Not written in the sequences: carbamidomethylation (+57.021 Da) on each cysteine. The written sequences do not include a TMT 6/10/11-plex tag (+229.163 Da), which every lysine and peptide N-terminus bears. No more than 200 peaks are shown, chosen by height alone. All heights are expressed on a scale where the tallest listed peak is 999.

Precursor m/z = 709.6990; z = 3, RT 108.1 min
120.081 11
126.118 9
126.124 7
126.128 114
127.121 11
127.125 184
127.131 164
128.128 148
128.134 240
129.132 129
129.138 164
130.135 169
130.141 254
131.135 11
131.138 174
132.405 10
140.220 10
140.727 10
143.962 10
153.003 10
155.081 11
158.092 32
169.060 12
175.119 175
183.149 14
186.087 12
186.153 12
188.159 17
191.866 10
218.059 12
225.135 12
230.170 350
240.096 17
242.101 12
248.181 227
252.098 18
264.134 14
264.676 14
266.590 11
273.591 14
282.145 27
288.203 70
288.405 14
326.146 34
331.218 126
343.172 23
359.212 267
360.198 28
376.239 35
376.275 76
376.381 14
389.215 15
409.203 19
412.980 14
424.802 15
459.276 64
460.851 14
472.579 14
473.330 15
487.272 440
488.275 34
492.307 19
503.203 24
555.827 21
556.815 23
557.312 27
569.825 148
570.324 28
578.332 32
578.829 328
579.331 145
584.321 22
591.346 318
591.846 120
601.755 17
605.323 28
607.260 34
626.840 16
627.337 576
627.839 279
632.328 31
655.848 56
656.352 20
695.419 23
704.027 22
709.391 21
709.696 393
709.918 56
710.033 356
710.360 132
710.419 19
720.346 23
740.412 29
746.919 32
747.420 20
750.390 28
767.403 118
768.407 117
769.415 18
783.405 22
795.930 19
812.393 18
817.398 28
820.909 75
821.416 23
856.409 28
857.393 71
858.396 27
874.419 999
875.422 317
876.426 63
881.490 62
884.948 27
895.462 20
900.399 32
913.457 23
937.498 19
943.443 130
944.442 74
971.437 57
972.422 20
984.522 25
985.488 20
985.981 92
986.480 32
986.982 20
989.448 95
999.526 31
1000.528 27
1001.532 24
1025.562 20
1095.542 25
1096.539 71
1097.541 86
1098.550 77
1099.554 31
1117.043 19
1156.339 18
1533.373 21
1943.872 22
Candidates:
1) EQPPSLTRN[Deamidated]GPLSCGQR (confidence 99%)
Modifications: deamidation on N9 | Chemical formula: C85[13C]4H148N27[15N]O30S | Intensity explained: 67% | Cleavages seen: 11 of 16 | Protein: Coagulation factor XII (F12, P00748) | Residues: 346-362 | Organism: Homo sapiens
Peaks accounted for: 126.118 is reporter, 126.124 is reporter, 126.128 is reporter, 127.121 is reporter, 127.125 is reporter, 127.131 is reporter, 128.128 is reporter, 128.134 is reporter, 129.132 is reporter, 129.138 is reporter, 130.135 is reporter, 130.141 is reporter, 131.135 is reporter, 131.138 is reporter, 155.081 is int. GP, 158.092 is y1-17, 175.119 is y1, 186.087 is int. GQ, 218.059 is int. CG, 230.170 is whole tag, 264.134 is int. PPS-18, 282.145 is int. PPS, 331.218 is a1, 343.172 is y3-17, 359.212 is b1, 360.198 is y3, 409.203 is y7(2+), 459.276 is a2, 487.272 is b2, 488.275 is b2+i, 503.203 is y4-17, 569.825 is b8(2+), 570.324 is b8(2+)+i, 584.321 is b3, 607.260 is y5, 627.337 is b9(2+), 627.839 is b9(2+)+i, 655.848 is b10(2+), 656.352 is b10(2+)+i, 704.027 is precursor-17(3+), 709.696 is precursor(3+), 710.033 is precursor(3+)+i, 720.346 is y6, 812.393 is y15-17(2+), 817.398 is y7, 820.909 is y15(2+), 821.416 is y15(2+)+i, 856.409 is y8-18, 857.393 is y8-17, 858.396 is y8-17+i, 874.419 is y8, 875.422 is y8+i, 876.426 is y8+2i, 881.490 is b6, 884.948 is y16(2+), 971.437 is y9-18, 972.422 is y9-17, 989.448 is y9

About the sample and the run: The sample was taken from Homo sapiens. Recorded for this sample: material: lung tissue; clinical group: never-smoker lung adenocarcinoma without EGFR or ALK alteration; extract: tryptic peptides, high-pH reversed-phase fraction, global proteome; fraction: 2. Proteolysis: trypsin. The spectra come from Q Exactive, and fragmentation was by HCD.